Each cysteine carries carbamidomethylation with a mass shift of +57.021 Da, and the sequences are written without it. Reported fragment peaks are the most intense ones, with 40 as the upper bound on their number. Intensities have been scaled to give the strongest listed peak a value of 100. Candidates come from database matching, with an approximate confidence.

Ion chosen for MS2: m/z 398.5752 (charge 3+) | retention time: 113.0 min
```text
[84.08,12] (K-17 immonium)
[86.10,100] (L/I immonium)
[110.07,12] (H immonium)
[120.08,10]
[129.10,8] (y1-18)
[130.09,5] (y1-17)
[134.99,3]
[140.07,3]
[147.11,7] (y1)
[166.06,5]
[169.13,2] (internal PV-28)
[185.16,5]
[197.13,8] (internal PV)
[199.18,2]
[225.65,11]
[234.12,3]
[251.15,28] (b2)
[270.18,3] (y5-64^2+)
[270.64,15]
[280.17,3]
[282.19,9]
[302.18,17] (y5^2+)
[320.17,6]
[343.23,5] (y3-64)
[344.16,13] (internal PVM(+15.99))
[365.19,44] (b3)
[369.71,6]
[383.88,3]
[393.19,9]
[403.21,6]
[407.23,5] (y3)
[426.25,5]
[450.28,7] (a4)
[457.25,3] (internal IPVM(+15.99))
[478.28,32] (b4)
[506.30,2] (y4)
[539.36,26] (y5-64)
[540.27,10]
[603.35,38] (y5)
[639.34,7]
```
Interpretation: IHNLIPVM(+15.99)LK
Confidence in the match: secure, 99%
Molecular formula: C55H96N14O13S; Mass error: +3.0 ppm; Cleavages seen: 7 of 9; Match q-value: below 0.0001; Protein's organism: Mus musculus; Observed mass: 1192.704 Da; Stretches of unproven order: I1-H2, M8-L9

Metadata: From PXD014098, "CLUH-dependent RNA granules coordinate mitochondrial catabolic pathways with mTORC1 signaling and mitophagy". The sample was obtained from Mus musculus. Recorded for this sample: material: primary hepatocytes; genotype: liver-specific Cluh knockout. The digest was prepared with trypsin. Instrument: Q Exactive, HCD.